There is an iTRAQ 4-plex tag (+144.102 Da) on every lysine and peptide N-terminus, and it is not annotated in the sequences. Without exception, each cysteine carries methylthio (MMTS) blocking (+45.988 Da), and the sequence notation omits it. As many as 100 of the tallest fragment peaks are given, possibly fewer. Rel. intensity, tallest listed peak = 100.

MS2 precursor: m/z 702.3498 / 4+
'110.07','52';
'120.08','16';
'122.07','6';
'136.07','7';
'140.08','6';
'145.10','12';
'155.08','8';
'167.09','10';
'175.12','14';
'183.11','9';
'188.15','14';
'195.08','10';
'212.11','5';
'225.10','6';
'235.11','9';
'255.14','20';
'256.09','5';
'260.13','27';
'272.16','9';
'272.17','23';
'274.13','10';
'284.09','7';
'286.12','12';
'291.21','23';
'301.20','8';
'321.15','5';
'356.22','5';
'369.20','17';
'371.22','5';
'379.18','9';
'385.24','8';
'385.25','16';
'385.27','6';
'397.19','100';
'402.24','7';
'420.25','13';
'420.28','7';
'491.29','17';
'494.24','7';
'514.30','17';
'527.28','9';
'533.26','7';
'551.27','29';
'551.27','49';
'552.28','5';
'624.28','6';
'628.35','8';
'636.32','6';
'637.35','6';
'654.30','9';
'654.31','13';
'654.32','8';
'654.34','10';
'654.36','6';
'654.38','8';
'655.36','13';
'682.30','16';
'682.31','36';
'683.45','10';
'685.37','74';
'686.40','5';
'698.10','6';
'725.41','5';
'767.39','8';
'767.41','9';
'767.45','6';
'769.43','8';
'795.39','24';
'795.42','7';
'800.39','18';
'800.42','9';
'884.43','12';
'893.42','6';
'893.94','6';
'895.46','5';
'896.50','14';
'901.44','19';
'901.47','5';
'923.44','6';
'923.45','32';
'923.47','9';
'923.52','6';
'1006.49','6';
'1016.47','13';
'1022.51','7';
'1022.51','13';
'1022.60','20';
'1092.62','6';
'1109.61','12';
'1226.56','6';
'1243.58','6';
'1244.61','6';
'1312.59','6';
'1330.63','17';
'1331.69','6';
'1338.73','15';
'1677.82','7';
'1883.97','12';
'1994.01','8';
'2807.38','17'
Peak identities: 272.17 [y2+ +PR], 385.25 [y3+ +L], 514.30 [y4+ +E], 628.35 [y5+ +N], 685.37 [y6+ +G], 800.39 [y7+ +D], 901.44 [y8+ +T], 1016.47 [y9+ +D], 1243.58 [y12+ +GGL], 1330.63 [y13+ +S], 1006.49 [y19++], 260.13 [b1+ +D], 397.19 [b2+ +H], 494.24 [b3+ +P], 551.27 [b4+ +G], 682.31 [b5+ +M], 795.39 [b6+ +I], 923.45 [b7+ +Q], 1022.51 [b8+ +V], 1677.82 [b15+], 1226.56 [y12-NH3+], 1312.59 [y13-H2O+], 884.43 [y17-NH3++], 1994.01 [y19-H2O+], 379.18 [b2-H2O+], 533.26 [b4-H2O+], 369.20 [a2+], 654.31 [a5+], 895.46 [a7+], 698.10 [precursor-NH3++++], 225.10 [int. HS]
Top candidate: DHPGMIQVFLGHSGGLDTDGNELPR (confidence 0.99)
Formula: C118[13C]3H188N35[15N]O39S
Theoretical neutral mass: 2805.3626 Da
Explained intensity: 46%
Bonds covered: 19 of 24
Measured neutral mass: 2805.370 Da
Order not shown by the fragments: F9-H12, P24-R25

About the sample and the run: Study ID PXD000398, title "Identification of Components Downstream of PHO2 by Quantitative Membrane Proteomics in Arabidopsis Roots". The sample originates from Arabidopsis thaliana. Root membrane proteins were digested with trypsin, labelled with iTRAQ 4-plex and fractionated by SCX. LC-MS/MS ran on a Waters Q-TOF Premier (replicate 1) or an AB SCIEX TripleTOF 5600 (replicates 2 and 3). Sample details: material: root; fraction: SCX fraction 48. Protease: trypsin. Instrument for these spectra: TripleTOF 5600.